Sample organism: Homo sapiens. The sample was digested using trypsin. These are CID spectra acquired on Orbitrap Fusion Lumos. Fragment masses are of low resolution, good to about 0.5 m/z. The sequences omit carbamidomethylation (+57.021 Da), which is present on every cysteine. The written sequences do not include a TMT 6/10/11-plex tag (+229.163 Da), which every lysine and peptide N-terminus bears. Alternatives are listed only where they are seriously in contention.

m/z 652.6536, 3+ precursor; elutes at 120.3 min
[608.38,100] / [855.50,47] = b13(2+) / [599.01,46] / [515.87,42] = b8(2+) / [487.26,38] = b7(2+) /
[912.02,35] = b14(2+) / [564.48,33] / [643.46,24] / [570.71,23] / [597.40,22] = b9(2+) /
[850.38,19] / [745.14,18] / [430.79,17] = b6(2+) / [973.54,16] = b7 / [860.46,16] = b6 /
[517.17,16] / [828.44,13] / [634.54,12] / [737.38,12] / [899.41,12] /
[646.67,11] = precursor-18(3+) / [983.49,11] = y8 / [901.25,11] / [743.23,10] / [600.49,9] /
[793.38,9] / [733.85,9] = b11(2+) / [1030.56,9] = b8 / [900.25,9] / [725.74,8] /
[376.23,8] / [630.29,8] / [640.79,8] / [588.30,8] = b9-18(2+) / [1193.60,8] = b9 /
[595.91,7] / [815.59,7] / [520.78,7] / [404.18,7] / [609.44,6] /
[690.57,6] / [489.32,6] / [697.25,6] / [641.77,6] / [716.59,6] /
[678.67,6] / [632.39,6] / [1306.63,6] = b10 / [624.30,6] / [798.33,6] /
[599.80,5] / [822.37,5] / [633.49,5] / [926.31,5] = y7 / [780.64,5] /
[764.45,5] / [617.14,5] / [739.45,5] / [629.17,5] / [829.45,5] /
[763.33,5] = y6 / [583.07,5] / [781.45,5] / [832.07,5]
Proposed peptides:
#1 ESTLEAIGYICQDID, probability 0.90
Modifications: only the fixed ones; Chemical formula: C81[13C]4H135N18[15N]O31S; Error: -0.4 ppm; Protein match: Importin subunit beta-1 (KPNB1, Q14974); Protein positions: 148-162; Species: Homo sapiens; Order not fixed by the main ion series: E1-A6, Q12-D13